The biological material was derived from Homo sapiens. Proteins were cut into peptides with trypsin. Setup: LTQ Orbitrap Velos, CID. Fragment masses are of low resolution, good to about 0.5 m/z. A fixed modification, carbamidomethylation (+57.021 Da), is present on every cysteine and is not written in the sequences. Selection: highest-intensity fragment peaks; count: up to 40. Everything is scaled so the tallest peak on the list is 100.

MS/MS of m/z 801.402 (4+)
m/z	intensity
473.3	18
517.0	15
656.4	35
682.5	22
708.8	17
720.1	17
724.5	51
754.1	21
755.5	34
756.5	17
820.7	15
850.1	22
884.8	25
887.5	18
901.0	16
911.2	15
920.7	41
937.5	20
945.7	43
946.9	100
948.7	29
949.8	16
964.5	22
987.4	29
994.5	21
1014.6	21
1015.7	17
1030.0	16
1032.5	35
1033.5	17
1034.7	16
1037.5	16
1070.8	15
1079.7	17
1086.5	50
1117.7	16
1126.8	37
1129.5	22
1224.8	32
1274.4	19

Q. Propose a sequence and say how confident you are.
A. RKLDDDSDSPSFFEEKPEEPVVLALDPK (0.99)

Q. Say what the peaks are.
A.
* 473.3 = b8 2+
* 517.0 = b9 2+
* 656.4 = y6
* 682.5 = b12 2+
* 724.5 = y19 3+
* 755.5 = y7
* 756.5 = y7 isotope
* 820.7 = b14 2+
* 850.1 = b22 3+
* 884.8 = b15 2+
* 887.5 = b23 3+
* 920.7 = y16 2+
* 987.4 = b26 3+
* 994.5 = y17 2+
* 1014.6 = b9-H2O
* 1015.7 = b9-H2O isotope
* 1032.5 = b9
* 1033.5 = b9 isotope
* 1037.5 = y18 2+
* 1086.5 = y19 2+
* 1117.7 = b19-H2O 2+
* 1126.8 = b19 2+
* 1129.5 = b10
* 1224.8 = b21 2+
* 1274.4 = b22 2+

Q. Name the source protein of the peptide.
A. Activity-dependent neuroprotector homeobox protein (ADNP, Q9H2P0), residues 730 to 757.

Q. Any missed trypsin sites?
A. No cut occurred after R1 and K2, so the count is 2.